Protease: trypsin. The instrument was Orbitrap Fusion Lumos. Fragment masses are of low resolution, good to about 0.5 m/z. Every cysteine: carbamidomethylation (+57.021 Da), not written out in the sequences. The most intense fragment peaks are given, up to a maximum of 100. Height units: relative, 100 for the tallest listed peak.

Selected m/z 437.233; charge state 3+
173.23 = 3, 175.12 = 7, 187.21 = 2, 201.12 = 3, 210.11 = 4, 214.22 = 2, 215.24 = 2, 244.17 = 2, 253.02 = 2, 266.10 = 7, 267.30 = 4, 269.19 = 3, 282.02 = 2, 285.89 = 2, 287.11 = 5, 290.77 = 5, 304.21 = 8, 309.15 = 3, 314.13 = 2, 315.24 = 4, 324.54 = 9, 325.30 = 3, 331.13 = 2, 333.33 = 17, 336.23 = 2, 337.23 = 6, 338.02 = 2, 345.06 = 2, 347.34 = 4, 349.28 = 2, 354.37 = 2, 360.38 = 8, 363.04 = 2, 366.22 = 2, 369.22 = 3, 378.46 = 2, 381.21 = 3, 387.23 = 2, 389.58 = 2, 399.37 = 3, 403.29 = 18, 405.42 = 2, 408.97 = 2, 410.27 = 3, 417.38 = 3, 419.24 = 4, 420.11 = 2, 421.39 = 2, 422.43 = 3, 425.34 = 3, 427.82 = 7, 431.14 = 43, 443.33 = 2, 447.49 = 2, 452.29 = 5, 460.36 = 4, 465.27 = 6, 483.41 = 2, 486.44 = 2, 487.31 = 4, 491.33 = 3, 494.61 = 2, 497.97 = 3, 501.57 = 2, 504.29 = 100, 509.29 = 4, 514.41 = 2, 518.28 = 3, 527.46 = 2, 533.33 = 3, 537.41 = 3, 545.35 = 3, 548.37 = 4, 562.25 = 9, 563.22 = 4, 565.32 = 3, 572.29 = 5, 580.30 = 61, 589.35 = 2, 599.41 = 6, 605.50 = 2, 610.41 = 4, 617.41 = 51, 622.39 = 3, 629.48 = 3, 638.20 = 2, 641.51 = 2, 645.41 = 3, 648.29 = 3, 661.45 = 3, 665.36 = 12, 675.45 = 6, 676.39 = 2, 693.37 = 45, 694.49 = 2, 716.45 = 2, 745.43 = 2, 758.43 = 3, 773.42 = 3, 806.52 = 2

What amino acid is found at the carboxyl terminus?
R = arginine.

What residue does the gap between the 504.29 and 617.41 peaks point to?
That is a gap of 113.12, so it matches leucine or isoleucine (L/I) (residue mass 113.08).

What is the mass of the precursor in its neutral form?
Subtract 1.00728 from the m/z and multiply the result by 3: 1308.677 Da.

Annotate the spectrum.
175.12 -> y1 +R, 304.21 -> y2 +E, 403.29 -> y3 +V, 504.29 -> y4 +T, 617.41 -> y5 +I, 266.10 -> b3 +AGH, 337.23 -> b4 +A, 465.27 -> b5 +Q, 580.30 -> b6 +D, 693.37 -> b7 +I, 806.52 -> b8 +I, 599.41 -> y5-H2O, 562.25 -> b6-H2O, 665.36 -> a7, 431.14 -> precursor-H2O+++, 694.49 -> b7 13C

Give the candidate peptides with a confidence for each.
* AGHAQDIITVER	0.99

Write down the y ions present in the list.
y1, y2, y3, y4 and y5.

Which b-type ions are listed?
b3, b4, b5, b6, b7 and b8.

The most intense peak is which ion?
m/z 504.29: y4, the last 4 residues (TVER), charge 1+.